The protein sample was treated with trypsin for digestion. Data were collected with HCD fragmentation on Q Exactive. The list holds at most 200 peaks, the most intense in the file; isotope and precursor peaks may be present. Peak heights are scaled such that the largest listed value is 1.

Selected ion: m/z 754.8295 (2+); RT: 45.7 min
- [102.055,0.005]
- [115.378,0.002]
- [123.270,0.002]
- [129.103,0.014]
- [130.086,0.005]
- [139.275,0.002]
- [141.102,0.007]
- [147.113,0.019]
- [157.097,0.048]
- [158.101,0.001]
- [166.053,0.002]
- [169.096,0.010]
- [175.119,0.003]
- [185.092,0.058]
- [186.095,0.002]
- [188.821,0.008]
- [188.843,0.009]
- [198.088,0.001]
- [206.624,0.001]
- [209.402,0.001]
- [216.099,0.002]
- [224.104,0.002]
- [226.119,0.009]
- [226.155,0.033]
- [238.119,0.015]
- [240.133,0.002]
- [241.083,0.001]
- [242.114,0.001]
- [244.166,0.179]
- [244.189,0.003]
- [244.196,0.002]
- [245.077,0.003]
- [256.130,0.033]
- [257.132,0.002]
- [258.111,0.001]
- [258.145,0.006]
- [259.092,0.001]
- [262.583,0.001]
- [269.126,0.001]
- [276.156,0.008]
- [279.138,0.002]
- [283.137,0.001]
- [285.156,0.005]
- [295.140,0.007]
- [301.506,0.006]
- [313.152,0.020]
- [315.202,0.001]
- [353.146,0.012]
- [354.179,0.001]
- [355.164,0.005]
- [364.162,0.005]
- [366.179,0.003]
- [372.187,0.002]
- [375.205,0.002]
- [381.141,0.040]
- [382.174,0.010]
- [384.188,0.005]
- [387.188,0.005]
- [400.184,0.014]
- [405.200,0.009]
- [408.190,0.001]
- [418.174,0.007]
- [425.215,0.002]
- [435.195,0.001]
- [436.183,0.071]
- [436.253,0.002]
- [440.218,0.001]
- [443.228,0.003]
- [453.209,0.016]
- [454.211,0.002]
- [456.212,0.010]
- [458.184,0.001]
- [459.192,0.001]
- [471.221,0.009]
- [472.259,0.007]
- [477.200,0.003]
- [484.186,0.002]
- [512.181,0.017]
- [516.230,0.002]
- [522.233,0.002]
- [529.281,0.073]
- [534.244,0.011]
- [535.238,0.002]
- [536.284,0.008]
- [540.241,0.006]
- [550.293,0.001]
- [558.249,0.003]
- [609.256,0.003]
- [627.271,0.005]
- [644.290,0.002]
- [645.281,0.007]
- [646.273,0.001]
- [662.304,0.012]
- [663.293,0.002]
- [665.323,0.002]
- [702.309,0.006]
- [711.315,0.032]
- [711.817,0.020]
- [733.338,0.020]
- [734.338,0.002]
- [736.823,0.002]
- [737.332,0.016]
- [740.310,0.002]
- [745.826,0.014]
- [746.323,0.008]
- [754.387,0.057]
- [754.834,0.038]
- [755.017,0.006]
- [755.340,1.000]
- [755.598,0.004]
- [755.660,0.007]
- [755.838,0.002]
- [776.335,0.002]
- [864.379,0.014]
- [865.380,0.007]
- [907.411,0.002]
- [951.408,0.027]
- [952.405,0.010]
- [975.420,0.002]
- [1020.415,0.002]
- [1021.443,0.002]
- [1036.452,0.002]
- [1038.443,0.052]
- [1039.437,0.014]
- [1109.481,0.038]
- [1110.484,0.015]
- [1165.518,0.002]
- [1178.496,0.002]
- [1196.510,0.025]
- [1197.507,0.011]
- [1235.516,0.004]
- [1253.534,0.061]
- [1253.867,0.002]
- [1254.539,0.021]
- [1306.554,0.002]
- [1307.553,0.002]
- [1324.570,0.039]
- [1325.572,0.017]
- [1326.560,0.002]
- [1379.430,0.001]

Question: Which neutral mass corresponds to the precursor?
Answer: Computed: 1507.644 Da. Method: (m/z − 1.00728) × 2.

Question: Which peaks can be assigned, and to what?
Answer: [(147.113, "y1"), (276.156, "y2"), (405.200, "y3"), (534.244, "y4"), (662.304, "y5"), (733.338, "y6"), (864.379, "y7"), (951.408, "y8"), (1038.443, "y9"), (1109.481, "y10"), (1196.510, "y11"), (1253.534, "y12"), (627.271, "y12++"), (1324.570, "y13"), (711.315, "y14++"), (185.092, "b2"), (256.130, "b3"), (313.152, "b4"), (400.184, "b5"), (471.221, "b6"), (558.249, "b7"), (645.281, "b8"), (975.420, "b11"), (129.103, "y1-H2O"), (130.086, "y1-NH3"), (258.145, "y2-H2O"), (387.188, "y3-H2O"), (516.230, "y4-H2O"), (644.290, "y5-H2O"), (1178.496, "y11-H2O"), (1235.516, "y12-H2O"), (1306.554, "y13-H2O"), (702.309, "y14-H2O++"), (238.119, "b3-H2O"), (295.140, "b4-H2O"), (382.174, "b5-H2O"), (453.209, "b6-H2O"), (540.241, "b7-H2O"), (157.097, "a2"), (285.156, "a4"), (372.187, "a5"), (443.228, "a6"), (745.826, "precursor-H2O++"), (754.834, "precursor++"), (141.102, "int PA-CO"), (169.096, "int PA"), (198.088, "int AGS-H2O"), (216.099, "int AGS"), (226.119, "int PAG"), (241.083, "int EE-H2O"), (258.111, "int QE"), (259.092, "int EE"), (384.188, "int PAGSA"), (418.174, "int SMAQ"), (102.055, "immonium E"), (158.101, "a2 isotope"), (186.095, "b2 isotope"), (257.132, "b3 isotope"), (454.211, "b6-H2O isotope"), (711.817, "y14++ isotope"), (734.338, "y6 isotope"), (746.323, "precursor-H2O++ isotope"), (865.380, "y7 isotope"), (952.405, "y8 isotope"), (1110.484, "y10 isotope"), (1197.507, "y11 isotope"), (1254.539, "y12 isotope"), (1307.553, "y13-H2O isotope"), (1325.572, "y13 isotope")]

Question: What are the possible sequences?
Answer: SPAGSASSMAQEEEK
Certainty: confident

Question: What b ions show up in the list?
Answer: b2, b3, b4, b5, b6, b7, b8 and b11.

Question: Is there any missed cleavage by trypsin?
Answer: It has none.

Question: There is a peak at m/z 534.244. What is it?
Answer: m/z 534.244 = y4; the last 4 residues (EEEK), charge 1+.